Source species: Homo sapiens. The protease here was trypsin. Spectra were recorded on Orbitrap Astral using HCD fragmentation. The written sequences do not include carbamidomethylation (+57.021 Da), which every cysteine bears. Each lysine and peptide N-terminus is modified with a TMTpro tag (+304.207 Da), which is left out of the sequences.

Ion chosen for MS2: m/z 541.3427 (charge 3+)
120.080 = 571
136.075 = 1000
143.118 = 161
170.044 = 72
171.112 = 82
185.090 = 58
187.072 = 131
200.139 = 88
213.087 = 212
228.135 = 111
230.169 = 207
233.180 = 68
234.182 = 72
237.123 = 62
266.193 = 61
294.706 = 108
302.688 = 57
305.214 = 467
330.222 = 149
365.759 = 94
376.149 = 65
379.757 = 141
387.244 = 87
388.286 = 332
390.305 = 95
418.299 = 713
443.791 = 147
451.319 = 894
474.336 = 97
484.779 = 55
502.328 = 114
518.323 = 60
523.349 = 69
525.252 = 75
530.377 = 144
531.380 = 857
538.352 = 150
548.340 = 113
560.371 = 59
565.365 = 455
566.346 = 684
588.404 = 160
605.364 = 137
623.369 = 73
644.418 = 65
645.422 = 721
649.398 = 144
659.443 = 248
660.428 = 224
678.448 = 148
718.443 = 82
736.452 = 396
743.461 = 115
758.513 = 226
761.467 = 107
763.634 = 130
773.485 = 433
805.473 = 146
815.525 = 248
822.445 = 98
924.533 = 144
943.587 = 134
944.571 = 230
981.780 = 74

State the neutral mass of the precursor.
In daltons, 1621.006, from (m/z − 1.00728) × 3.

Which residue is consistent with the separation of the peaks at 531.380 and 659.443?
The residue matching the gap of 128.063 is glutamine (Q), residue mass 128.059.

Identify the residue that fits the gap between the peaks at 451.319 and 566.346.
The spacing comes out at 115.027. That corresponds to aspartate (D), residue mass 115.027.

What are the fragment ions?
y1 at 451.319, y2 at 566.346, y4 at 736.452, b1 at 418.299, b2 at 531.380, b3 at 659.443, b4 at 773.485, b6 at 943.587, y2-18 at 548.340, y4-18 at 718.443, a1 at 390.305, cleaved tag at 305.214

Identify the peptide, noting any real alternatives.
LLQNIGIDK 0.99

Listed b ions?
b1, b2, b3, b4 and b6.

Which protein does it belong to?
Zinc transporter ZIP6 (SLC39A6, Q13433), residues 78 to 86.

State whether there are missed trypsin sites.
There are none.

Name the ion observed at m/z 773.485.
The peak at m/z 773.485 is b4: the first 4 residues (LLQN), charge 1+.